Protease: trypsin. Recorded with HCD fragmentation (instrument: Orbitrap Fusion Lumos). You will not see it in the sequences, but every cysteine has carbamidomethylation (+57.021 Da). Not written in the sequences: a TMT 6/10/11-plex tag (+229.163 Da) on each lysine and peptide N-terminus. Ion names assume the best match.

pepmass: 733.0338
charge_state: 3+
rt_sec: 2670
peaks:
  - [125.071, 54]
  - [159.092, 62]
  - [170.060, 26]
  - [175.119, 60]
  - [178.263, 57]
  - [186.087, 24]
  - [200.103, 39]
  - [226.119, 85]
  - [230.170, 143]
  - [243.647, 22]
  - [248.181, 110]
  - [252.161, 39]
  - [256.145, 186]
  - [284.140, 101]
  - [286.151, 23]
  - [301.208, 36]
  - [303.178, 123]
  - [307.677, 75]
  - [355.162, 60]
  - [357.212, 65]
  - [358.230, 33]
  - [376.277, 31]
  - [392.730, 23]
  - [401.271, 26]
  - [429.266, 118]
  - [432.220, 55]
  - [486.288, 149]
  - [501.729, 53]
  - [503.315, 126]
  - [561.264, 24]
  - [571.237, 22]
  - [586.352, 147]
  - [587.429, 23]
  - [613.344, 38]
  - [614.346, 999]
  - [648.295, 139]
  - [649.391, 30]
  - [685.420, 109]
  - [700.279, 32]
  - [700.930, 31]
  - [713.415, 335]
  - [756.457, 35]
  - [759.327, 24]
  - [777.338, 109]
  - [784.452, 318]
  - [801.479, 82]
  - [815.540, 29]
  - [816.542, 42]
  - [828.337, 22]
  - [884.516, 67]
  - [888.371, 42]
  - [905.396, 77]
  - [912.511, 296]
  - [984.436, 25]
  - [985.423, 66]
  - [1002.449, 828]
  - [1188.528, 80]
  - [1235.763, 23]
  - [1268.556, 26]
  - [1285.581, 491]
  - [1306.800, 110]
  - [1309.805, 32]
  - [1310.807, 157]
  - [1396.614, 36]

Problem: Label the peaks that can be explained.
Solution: y1 +R = 175.119, y2 +Q = 303.178, y3 +E = 432.220, y4 +E = 561.264, y5 +S = 648.295, y6 +E = 777.338, y7 +Q = 905.396, y8 +P = 1002.449, y8^2 = 501.729, y9 +W = 1188.528, y10 +P = 1285.581, b1 +A = 301.208, b2 +G = 358.230, b3 +A = 429.266, b4 +G = 486.288, b5 +Q = 614.346, b6 +V = 713.415, b7 +A = 784.452, b8 +Q = 912.511, y2-17 = 286.151, y6-18 = 759.327, y7-17 = 888.371, y8-18 = 984.436, y8-17 = 985.423, y10-17 = 1268.556, y11-17 = 1396.614, a3 = 401.271, a5 = 586.352, a6 = 685.420, a7 = 756.457, a8 = 884.516, int. GQ = 186.087, int. AQ = 200.103, int. QP = 226.119, int. PW-28 = 256.145, int. PW = 284.140, int. PQE = 355.162, int. PQESE = 571.237, int. PQESEE = 700.279, Imm-W = 159.092, tag ion = 230.170

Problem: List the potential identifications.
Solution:
1. AGAGQVAQPWPQESEEQR | 0.99

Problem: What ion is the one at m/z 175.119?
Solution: The ion observed at m/z 175.119 is y1. It represents the last residue (R), charge 1+.

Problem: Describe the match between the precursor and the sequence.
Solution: That is an error of +1.5 ppm, since the calculated m/z is 733.0327.

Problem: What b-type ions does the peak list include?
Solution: b1, b2, b3, b4, b5, b6, b7 and b8.

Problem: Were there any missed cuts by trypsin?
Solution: No site was missed.